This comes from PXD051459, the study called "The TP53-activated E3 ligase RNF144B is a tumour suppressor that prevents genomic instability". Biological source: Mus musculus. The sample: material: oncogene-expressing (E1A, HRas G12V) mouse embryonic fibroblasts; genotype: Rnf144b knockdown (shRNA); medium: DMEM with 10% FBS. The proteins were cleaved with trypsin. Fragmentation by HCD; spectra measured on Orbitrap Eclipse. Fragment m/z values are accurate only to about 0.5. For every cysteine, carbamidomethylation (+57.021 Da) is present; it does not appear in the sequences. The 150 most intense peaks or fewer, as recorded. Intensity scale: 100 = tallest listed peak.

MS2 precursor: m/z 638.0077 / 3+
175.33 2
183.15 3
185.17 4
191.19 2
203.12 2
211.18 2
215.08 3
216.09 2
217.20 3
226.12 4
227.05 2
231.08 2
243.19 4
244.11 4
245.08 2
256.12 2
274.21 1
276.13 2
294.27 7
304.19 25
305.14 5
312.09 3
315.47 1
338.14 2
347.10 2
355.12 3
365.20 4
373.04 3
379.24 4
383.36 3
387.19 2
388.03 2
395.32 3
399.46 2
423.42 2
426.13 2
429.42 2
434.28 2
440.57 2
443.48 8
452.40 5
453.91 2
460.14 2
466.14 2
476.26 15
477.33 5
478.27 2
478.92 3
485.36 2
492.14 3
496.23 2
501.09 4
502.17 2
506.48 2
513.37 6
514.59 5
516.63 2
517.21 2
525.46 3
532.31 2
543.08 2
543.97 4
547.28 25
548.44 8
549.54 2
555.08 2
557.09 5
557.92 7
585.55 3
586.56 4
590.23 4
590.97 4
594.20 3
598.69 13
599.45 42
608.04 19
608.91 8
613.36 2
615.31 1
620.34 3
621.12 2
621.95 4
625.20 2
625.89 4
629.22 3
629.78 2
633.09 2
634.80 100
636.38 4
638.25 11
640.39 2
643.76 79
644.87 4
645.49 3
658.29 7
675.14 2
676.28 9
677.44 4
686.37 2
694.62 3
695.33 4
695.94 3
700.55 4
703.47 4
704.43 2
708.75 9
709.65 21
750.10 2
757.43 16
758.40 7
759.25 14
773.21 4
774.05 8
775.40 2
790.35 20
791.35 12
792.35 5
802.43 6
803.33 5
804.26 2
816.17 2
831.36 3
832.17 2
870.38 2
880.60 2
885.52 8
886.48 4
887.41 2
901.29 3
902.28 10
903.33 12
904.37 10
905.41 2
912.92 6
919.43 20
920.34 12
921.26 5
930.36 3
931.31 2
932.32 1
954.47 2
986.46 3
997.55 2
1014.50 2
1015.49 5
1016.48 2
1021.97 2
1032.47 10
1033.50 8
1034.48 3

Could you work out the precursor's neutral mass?
With 1.00728 as the proton mass, (m/z − 1.00728) × 3 = 1911.001 Da.

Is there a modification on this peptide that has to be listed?
Yes, modified as follows: oxidation on M1.

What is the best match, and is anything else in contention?
M(+15.99)SDYISSIIELSALVVR
Reliability: secure

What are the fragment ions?
634.80 b11++ | 643.76 y12++ | 757.43 y7 | 758.40 y7 isotope

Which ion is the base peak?
The annotation at m/z 634.80 is b11++, which stands for the first 11 residues (MSDYISSIIEL), charge 2+.

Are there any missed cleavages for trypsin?
None.

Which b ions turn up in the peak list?
b11.

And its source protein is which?
Cytochrome P450, family 4, subfamily f, polypeptide 39 (Cyp4f39, Q8BGU0), residues 227 to 243.